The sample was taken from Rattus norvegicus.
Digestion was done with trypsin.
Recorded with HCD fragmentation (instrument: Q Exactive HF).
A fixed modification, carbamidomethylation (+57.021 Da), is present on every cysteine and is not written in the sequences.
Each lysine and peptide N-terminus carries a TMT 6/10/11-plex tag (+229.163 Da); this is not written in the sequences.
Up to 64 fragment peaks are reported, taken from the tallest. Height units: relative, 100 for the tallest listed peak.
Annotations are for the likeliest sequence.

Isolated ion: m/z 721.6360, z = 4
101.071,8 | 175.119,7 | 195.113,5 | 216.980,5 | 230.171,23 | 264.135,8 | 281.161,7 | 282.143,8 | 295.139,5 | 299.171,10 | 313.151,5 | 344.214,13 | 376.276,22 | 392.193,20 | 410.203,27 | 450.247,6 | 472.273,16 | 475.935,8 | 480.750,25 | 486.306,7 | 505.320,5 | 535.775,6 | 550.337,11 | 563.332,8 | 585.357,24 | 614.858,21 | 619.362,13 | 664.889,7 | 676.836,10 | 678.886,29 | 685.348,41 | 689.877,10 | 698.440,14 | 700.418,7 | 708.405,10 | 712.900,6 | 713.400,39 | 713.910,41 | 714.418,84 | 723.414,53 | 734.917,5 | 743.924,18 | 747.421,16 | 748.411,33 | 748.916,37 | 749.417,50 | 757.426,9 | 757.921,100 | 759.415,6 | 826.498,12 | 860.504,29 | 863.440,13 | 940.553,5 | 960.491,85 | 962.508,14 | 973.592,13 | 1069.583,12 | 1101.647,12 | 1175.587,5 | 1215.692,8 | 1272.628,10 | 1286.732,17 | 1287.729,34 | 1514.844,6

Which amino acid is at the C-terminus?
Arginine, symbol R.

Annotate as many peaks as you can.
175.119 [y1] | 450.247 [y3] | 563.332 [y4] | 748.411 [y6] | 863.440 [y7] | 960.491 [y8] | 480.750 [y8 2+] | 1175.587 [y10] | 1272.628 [y11] | 685.348 [y12 2+] | 486.306 [b4 2+] | 550.337 [b5 2+] | 614.858 [b6 2+] | 678.886 [b7 2+] | 1514.844 [b9] | 757.921 [b9 2+] | 535.775 [y9-H2O 2+] | 676.836 [y12-NH3 2+] | 713.400 [b8-H2O 2+] | 748.916 [b9-H2O 2+] | 195.113 [internal-PP] | 264.135 [internal-PPS-H2O] | 282.143 [internal-PPS] | 295.139 [internal-PSQ-H2O] | 299.171 [internal-GQL] | 313.151 [internal-PSQ] | 410.203 [internal-PPSQ] | 101.071 [Imm-Q] | 230.171 [whole tag] | 749.417 [b9-H2O 2+ iso1]

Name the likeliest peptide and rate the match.
KQQQQEQSAPPSQPDGQLQFR, confident, 99%

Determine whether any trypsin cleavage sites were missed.
Count: 1. Location: after K1.

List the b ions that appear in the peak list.
b4, b5, b6, b7 and b9.

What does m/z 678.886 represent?
m/z 678.886 is assigned as b7 2+, that is, the first 7 residues (KQQQQEQ), charge 2+.